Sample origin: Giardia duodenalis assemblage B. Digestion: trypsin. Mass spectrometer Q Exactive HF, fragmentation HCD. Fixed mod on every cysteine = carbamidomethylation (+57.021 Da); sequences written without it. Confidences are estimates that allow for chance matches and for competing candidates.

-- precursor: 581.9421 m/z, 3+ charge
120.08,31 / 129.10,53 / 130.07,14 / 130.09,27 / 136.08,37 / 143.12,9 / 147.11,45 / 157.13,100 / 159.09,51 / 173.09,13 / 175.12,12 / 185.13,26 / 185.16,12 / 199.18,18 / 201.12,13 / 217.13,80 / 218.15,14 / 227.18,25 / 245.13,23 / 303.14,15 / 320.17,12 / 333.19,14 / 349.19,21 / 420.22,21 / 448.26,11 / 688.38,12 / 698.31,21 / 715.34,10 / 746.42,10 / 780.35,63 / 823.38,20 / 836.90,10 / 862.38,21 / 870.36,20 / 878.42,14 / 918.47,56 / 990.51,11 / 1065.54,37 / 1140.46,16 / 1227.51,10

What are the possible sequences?
ALYRPSWGDYDSWK, 99%

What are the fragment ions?
ion	m/z
y1-18	129.10
y1-17	130.09
immonium Y	136.08
y1	147.11
a2	157.13
immonium W	159.09
b2	185.13
internal YR	320.17
y2	333.19
y3	420.22
b6	688.38
y5	698.31
y12(2+)	780.35
y7	870.36

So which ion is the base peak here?
The annotation at m/z 157.13 is a2, which stands for the first 2 residues (AL), charge 1+, minus CO.

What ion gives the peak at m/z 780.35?
What appears at m/z 780.35 is y12(2+), namely the last 12 residues (YRPSWGDYDSWK), charge 2+.

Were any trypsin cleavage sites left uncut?
No site was missed.